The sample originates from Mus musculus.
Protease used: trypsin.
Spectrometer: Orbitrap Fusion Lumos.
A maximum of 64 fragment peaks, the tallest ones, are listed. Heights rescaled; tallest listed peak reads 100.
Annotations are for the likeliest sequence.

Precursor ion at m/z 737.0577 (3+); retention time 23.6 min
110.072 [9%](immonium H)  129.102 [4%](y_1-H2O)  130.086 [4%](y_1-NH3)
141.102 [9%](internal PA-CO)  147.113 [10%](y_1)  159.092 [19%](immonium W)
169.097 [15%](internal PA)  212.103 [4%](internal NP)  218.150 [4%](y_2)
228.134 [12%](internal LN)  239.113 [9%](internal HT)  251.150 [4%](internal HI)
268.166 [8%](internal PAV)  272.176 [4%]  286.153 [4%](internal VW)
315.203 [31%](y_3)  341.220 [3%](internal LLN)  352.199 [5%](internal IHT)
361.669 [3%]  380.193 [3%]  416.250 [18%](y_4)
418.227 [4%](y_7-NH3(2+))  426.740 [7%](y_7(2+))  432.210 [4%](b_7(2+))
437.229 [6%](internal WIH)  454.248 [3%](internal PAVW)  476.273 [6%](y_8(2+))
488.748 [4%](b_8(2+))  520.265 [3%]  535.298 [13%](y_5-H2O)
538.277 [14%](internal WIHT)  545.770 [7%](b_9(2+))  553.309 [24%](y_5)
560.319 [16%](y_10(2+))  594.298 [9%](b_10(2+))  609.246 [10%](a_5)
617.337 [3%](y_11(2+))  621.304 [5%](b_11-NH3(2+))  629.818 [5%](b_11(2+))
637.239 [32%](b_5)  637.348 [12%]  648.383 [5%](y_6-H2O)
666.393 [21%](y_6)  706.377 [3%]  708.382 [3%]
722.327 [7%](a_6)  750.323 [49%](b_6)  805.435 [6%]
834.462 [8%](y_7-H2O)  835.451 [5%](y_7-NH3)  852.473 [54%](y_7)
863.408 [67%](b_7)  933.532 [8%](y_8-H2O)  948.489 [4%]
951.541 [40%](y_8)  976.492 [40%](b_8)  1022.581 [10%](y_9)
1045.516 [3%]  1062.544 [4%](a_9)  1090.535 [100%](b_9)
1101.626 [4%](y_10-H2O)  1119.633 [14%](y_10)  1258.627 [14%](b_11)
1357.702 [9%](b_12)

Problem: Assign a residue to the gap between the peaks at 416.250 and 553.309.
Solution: Gap: 137.059 | Match: histidine (H) | Residue mass: 137.059

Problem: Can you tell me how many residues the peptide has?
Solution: 19 residues long.

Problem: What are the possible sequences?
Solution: (-17.03)-QLC(+57.02)DHILLNPAVWIHTPAK - near certain, 99%

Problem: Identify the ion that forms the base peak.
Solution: At m/z 1090.535 the ion is b_9, which denotes the first 9 residues (QLCDHILLN), charge 1+.

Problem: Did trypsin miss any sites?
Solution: No missed cleavages.

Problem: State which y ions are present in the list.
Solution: y1, y2, y3, y4, y5, y6, y7, y8, y9, y10 and y11.